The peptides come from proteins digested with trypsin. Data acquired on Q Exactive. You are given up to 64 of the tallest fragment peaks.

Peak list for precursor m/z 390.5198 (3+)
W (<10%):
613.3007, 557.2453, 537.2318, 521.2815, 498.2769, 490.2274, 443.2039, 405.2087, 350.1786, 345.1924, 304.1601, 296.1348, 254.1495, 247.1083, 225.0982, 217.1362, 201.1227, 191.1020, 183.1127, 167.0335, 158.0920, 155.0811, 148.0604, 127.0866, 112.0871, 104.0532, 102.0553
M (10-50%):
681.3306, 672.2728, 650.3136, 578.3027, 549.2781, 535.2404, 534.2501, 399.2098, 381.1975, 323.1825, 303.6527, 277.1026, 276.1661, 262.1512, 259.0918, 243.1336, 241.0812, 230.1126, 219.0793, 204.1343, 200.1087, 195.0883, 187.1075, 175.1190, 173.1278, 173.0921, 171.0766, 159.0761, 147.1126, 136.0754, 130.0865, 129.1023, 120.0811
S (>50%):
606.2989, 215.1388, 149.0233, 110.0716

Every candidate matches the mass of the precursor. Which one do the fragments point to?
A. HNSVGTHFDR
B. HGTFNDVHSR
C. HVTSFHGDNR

Answer: B
Count of matched b and y ions: 1 for A, 11 for B and 1 for C.

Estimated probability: 0.99
Peak assignments: {"110.0716": "imm H", "112.0871": "imm R-NH3", "120.0811": "imm F", "158.0920": "y1-NH3", "175.1190": "y1", "191.1020": "y3-H2O(2+)", "195.0883": "b2", "200.1087": "y3(2+)", "262.1512": "y2", "296.1348": "b3", "381.1975": "y3-H2O", "399.2098": "y3", "443.2039": "b4", "498.2769": "y4", "557.2453": "b5", "613.3007": "y5", "672.2728": "b6"}